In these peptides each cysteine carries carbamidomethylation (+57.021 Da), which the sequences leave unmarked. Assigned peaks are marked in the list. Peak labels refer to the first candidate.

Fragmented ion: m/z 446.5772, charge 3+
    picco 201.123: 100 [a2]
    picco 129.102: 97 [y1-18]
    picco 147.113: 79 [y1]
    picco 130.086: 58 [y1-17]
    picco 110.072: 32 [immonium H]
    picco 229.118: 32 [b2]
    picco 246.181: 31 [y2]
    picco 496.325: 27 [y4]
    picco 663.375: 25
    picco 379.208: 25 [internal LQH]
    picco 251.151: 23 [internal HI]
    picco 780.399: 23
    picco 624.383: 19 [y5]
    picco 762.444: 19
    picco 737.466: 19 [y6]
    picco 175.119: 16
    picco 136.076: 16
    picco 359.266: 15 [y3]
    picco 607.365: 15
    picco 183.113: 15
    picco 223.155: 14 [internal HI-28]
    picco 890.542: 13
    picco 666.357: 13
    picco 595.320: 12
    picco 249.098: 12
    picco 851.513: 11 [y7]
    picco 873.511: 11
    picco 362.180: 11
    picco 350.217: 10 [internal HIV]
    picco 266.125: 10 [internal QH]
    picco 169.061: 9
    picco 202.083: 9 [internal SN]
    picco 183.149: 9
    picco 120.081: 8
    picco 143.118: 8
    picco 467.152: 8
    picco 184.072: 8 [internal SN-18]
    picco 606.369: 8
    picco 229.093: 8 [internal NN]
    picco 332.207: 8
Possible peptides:
#1 VEGSNNLQHIVK (confidence 0.99)
Monoisotopic mass: 1336.7099 Da
Precursor mass error: -0.1 ppm
Share of listed intensity explained: 71%
Cleavages seen: 8 of 11
Residues the ladder does not order: V1-E2, G3-N5

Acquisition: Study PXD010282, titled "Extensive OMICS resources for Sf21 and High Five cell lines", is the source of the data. Organisms in this study: Spodoptera frugiperda and Trichoplusia ni. Sample conditions: strain: Sf21; material: cells; extract: tryptic peptides, high pH reversed-phase prefractionated; method: MaxQuant Andromeda peak list, HCD FTMS. The proteins were cleaved with trypsin. The software merged each recognised isotope cluster into one peak at charge 1.